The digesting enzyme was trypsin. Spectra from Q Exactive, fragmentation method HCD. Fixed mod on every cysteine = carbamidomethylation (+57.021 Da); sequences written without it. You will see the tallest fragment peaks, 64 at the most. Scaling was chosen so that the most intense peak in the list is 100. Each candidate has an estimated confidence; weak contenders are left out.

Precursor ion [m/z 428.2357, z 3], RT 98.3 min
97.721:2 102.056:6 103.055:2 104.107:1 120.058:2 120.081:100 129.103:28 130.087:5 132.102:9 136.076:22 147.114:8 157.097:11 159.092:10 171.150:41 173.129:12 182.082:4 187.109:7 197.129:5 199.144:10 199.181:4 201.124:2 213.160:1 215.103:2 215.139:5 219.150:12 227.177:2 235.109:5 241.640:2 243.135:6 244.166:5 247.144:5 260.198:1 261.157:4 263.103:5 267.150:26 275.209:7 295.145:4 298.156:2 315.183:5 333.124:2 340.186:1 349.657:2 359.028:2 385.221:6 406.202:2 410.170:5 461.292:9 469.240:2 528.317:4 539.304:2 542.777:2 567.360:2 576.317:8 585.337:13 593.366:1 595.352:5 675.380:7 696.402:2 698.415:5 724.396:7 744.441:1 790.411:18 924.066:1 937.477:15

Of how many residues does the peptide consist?
Number of residues: 10.

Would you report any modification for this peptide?
The answer is no.

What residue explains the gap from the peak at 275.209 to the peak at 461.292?
Gap: 186.083 | Match: tryptophan (W) | Residue mass: 186.079

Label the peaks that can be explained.
120.081 imm(F), 129.103 y1-H2O, 130.087 y1-NH3, 147.114 y1, 159.092 imm(W), 171.150 a2, 187.109 int DV-CO, 199.144 b2, 215.103 int DV, 219.150 int VF-CO, 235.109 int FD-CO, 247.144 int VF, 263.103 int FD, 267.150 int FF-CO, 275.209 y2, 295.145 int FF, 315.183 int WK, 410.170 int FFD, 461.292 y3, 469.240 y7++, 542.777 y8++, 576.317 y4, 675.380 y5, 790.411 y6, 937.477 y7

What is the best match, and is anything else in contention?
VVFFDVDWKK, almost certain